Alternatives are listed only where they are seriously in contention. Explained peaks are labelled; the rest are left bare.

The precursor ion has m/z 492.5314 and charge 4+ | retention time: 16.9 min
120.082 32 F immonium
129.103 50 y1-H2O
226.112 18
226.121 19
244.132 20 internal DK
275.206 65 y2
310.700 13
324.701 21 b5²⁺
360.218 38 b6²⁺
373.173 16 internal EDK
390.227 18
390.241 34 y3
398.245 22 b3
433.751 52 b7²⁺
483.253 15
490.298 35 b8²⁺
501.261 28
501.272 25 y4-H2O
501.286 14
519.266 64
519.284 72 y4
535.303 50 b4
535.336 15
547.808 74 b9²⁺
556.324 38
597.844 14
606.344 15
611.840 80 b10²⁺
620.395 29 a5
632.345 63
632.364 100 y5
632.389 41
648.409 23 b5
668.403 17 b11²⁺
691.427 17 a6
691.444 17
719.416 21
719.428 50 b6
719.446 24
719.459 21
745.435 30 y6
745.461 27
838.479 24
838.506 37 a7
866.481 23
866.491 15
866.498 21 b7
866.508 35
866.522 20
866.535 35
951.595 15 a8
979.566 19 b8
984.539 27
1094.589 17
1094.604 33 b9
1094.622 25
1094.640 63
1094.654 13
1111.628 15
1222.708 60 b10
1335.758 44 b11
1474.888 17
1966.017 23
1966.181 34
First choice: IQRHLAFIDQLIEDKK (very high)
Mods: none
Elemental formula: C89H147N25O25
Monoisotopic mass: 1966.1000 Da
Precursor mass error: -1.8 ppm
Intensity explained: 58%
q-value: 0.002
Measured neutral mass: 1966.096 Da

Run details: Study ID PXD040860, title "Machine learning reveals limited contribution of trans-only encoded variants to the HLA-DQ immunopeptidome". Sample organism: Homo sapiens. The sample: run type: fraction series; strain: IHW09004; material: HLA-homozygous B lymphoblastoid cells; medium: RPMI with 15% fetal bovine serum and sodium pyruvate; extract: HLA-DQ-bound peptides (SPVL3 antibody affinity eluate); fraction: RP-HPLC fraction 23. Take into account that no protease digestion was applied to these peptides. The spectra were recorded on TripleTOF 5600.